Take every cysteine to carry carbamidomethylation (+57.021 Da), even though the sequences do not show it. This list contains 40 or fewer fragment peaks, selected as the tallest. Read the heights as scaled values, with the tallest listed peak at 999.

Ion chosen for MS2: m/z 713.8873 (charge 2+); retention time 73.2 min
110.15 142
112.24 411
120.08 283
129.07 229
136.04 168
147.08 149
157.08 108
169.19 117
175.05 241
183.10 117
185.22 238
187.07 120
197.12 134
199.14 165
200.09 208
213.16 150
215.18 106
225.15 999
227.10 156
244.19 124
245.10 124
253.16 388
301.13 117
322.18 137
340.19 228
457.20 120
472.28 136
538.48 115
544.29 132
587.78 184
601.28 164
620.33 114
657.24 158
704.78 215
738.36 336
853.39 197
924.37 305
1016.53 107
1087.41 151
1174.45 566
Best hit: [Delta:H(2)C(2)]-LLSYADHELLAR, tentative
Neutral mass: 1425.760 Da
Interpreted peaks:
110.15 142 Imm-H
112.24 411 a1+
120.08 283 ?
129.07 229 ?
136.04 168 Imm-Y
147.08 149 ?
157.08 108 y1-H2O+
169.19 117 ?
175.05 241 y1+
183.10 117 ?
185.22 238 ?
187.07 120 ?
197.12 134 ?
199.14 165 ?
200.09 208 ?
213.16 150 ?
215.18 106 ?
225.15 999 a2+
227.10 156 ?
244.19 124 ?
245.10 124 ?
253.16 388 b2+
301.13 117 ?
322.18 137 b3-H2O+
340.19 228 b3+
457.20 120 ?
472.28 136 y4+
538.48 115 ?
544.29 132 y9++
587.78 184 y10++
601.28 164 y5+
620.33 114 ?
657.24 158 ?
704.78 215 prec-H2O++
738.36 336 y6+
853.39 197 y7+
924.37 305 y8+
1016.53 107 ?
1087.41 151 y9+
1174.45 566 y10+

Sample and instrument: The specimen is from Salmonella phage SPN3US. Sample conditions: material: cells; medium: M9CA medium with glucose. The peptides result from digestion with trypsin. Acquired on Orbitrap Fusion Lumos. Fragments were measured at unit resolution, so match them within 0.5 m/z.